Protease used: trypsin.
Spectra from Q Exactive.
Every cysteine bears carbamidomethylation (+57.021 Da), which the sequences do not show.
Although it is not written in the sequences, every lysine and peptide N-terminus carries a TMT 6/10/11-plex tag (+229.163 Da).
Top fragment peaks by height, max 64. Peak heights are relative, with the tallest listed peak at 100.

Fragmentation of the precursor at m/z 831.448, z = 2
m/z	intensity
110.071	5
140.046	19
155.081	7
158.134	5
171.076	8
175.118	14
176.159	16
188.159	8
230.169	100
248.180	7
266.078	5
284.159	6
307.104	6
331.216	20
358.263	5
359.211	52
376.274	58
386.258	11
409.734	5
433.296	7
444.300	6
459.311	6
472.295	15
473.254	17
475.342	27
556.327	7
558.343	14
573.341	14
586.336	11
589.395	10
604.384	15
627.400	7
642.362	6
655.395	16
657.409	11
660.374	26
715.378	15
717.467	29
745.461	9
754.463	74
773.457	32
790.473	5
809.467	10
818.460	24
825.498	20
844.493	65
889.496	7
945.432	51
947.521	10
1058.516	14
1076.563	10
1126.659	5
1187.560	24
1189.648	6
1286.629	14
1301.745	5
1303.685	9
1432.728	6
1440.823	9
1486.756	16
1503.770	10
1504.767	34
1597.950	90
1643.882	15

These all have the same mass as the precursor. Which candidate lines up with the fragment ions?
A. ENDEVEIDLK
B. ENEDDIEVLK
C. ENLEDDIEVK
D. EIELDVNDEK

Option C: ENLEDDIEVK. Totals of matched b and y ions: 10 for A, 8 for B, 16 for C and 5 for D.

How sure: almost certain
Ion assignments: 376.274: y1 | 475.342: y2 | 604.384: y3 | 717.467: y4 | 947.521: y6 | 1076.563: y7 | 1189.648: y8 | 1303.685: y9 | 359.211: b1 | 473.254: b2 | 586.336: b3 | 715.378: b4 | 945.432: b6 | 1058.516: b7 | 1187.560: b8 | 1286.629: b9 | 358.263: y1-H2O | 331.216: a1 | 558.343: a3 | 230.169: whole tag